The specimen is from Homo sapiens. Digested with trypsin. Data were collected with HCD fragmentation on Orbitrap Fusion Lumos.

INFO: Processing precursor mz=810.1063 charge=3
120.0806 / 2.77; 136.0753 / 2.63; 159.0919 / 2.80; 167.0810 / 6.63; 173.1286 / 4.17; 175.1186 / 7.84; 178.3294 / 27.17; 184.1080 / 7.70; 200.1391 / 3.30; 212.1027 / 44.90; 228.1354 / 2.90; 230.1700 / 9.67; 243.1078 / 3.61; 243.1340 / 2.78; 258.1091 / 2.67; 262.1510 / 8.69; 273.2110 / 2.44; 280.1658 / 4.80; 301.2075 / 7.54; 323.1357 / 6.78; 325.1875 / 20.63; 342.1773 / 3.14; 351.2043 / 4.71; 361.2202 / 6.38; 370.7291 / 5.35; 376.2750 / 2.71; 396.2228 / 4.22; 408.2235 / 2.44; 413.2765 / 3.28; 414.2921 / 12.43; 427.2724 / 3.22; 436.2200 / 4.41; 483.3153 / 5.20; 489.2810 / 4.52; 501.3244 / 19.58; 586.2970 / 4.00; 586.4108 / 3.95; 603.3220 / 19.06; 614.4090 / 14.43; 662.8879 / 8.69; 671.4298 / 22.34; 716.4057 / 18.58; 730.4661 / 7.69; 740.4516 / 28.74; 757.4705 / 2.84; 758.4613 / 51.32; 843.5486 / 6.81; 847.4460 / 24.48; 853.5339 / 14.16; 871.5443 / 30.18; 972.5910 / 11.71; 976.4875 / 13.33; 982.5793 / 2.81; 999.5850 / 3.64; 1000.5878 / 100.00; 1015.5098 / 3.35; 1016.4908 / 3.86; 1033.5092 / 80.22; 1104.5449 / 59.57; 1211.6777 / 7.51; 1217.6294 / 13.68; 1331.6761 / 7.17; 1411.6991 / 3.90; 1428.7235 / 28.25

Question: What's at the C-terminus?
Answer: R, that is, arginine.

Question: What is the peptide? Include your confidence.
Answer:
* (+229.16)-ALSLGSLEPNLAGEMINQVSR [firm, 99%]

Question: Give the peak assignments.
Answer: y1 at 175.1186 | y2 at 262.1510 | y3 at 361.2202 | y4 at 489.2810 | y5 at 603.3220 | y6 at 716.4057 | y7 at 847.4460 | y8 at 976.4875 | y9 at 1033.5092 | y10 at 1104.5449 | y11 at 1217.6294 | y12 at 1331.6761 | y13 at 1428.7235 | b1 at 301.2075 | b2 at 414.2921 | b3 at 501.3244 | b4 at 614.4090 | b5 at 671.4298 | b6 at 758.4613 | b7 at 871.5443 | b8 at 1000.5878 | b10 at 1211.6777 | y5-17 at 586.2970 | y9-17 at 1016.4908 | y13-17 at 1411.6991 | b3-18 at 483.3153 | b6-18 at 740.4516 | b7-18 at 853.5339 | b8-18 at 982.5793 | a1 at 273.2110 | a4 at 586.4108 | a6 at 730.4661 | a7 at 843.5486 | a8 at 972.5910 | int. PN-28 at 184.1080 | int. NL-28 at 200.1391 | int. PN at 212.1027 | int. NL at 228.1354 | int. NQ at 243.1078 | int. LE at 243.1340 | int. AGE at 258.1091 | int. PNL at 325.1875 | int. NQV at 342.1773 | int. PNLA at 396.2228 | whole tag at 230.1700

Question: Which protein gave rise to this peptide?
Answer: Adhesion G-protein coupled receptor G2 (ADGRG2, Q8IZP9), residues 387 to 407.

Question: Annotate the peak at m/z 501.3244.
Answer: You are looking at b3 at m/z 501.3244, which corresponds to the first 3 residues (ALS), charge 1+.

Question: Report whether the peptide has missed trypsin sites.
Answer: None.

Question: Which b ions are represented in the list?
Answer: b1, b2, b3, b4, b5, b6, b7, b8 and b10.